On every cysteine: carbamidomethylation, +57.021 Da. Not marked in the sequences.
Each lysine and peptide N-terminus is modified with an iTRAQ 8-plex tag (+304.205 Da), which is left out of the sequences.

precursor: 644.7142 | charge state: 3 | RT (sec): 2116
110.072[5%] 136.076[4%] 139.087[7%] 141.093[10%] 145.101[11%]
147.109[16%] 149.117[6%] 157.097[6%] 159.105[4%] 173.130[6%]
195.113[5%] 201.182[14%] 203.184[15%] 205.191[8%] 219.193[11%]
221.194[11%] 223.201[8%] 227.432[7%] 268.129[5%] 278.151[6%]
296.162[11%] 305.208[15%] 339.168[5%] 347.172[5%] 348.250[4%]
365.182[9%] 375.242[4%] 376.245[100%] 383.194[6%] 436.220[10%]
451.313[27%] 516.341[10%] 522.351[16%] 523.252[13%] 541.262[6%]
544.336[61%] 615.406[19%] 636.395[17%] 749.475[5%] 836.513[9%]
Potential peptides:
1) APAVPPTSASLNAK 99%
Molecular formula: C72[13C]14H146N22[15N]2O25
Theoretical neutral mass: 1931.1301 Da
Precursor mass error: -4.8 ppm
Bond coverage: 7 of 13
Observed mass: 1931.121 Da
Order not fixed by the main ion series: P2-A3, V4-A9
Assignments:
mz,ion
376.245,b1
544.336,b3
451.313,y1
636.395,y3
522.351,y2
305.208,cleaved tag
516.341,a3
836.513,y5
749.475,y4
195.113,internal PP
348.250,a1
375.242,y4 2+

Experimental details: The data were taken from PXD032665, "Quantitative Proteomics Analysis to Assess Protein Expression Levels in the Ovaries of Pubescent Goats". The sample was prepared from Capra hircus. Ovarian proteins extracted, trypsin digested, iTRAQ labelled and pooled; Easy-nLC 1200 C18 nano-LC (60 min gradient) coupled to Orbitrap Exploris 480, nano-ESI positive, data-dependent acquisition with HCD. Sample conditions: strain: Anhui white goat; material: ovary; itraq mix: prepubertal and pubertal ovaries. For digestion, trypsin was used.